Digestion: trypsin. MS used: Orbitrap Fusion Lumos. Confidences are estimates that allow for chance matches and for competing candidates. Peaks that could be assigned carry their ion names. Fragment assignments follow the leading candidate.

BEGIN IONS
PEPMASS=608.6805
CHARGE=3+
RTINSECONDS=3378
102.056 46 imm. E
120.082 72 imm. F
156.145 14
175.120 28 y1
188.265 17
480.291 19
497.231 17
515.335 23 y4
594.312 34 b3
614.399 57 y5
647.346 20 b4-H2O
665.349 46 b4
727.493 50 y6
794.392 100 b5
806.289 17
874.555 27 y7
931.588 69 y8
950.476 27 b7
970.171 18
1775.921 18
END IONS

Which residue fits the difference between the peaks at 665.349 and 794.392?
The two peaks differ by 129.043; this matches glutamate (E), residue mass 129.043.

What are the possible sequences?
(+304.21)-SDSAEVGFIVQLVR
Assignment confidence: almost certain

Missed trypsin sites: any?
No site was missed.

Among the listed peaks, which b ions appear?
b3, b4, b5 and b7.

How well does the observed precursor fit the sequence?
The theoretical value, m/z 608.6777, yields a relative error of +4.6 ppm.